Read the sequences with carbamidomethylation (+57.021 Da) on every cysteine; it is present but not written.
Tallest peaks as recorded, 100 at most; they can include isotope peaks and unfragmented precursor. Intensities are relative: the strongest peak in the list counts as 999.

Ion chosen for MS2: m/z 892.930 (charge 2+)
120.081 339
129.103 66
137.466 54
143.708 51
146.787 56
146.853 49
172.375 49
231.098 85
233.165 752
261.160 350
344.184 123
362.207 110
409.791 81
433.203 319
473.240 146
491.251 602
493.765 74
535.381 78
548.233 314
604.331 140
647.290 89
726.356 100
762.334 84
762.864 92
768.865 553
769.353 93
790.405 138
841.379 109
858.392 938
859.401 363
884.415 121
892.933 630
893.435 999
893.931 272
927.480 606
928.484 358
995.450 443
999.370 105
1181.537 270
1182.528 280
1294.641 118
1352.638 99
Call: FITEIWHPNVDKNGD (prob. 0.99)
Elemental formula: C81H117N21O25; Intensity explained: 83%; Species: Homo sapiens; Neutral mass: 1783.845 Da; Order not shown by the fragments: F1-I2, P8-N9, K12-D15
What each peak is: y4 = 433.20, y5 = 548.23, y6 = 647.29, y8 = 858.39, y9 = 995.45, y10 = 1181.54, y11 = 1294.64, y13^2 = 762.86, b2 = 261.16, b3 = 362.21, b4 = 491.25, b5 = 604.33, b6 = 790.41, b7 = 927.48, b11 = 1352.64, y8-NH3 = 841.38, b4-H2O = 473.24, a2 = 233.17, precursor-NH3^2 = 884.42, precursor^2 = 892.93, internal TE = 231.10, internal ITE = 344.18, imm F = 120.08, y8 13C = 859.40, precursor^2 13C = 893.44, precursor^2 13C2 = 893.93, b7 13C = 928.48

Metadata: In terms of species, the sample is from Homo sapiens. The fragmentation method was HCD.